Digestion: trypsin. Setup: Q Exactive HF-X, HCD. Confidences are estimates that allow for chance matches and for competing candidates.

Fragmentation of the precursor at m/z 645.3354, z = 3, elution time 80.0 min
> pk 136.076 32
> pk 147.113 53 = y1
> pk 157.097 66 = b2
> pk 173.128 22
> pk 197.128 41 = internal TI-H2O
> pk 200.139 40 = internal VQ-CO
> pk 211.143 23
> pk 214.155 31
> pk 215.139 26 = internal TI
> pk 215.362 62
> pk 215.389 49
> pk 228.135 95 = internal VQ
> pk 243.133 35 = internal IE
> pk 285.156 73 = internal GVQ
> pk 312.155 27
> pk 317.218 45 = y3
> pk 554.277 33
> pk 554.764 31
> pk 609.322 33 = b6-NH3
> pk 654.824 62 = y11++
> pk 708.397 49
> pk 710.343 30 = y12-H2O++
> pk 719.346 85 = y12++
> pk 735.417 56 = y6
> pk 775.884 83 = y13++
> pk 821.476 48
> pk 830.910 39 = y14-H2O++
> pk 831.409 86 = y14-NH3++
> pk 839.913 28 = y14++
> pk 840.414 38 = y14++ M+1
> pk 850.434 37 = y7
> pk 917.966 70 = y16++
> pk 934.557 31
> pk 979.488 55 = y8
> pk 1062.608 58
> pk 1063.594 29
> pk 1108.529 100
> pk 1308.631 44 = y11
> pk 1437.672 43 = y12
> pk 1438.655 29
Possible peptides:
1. VGVQIETIDEDFRDGLK (confidence 0.99)
Modified residues: none
Share of listed intensity explained: 66%
Backbone bonds with an ion: 11 of 16
Measured neutral mass: 1932.984 Da
Stretches of unproven order: T7-D9, F12-D14, G15-L16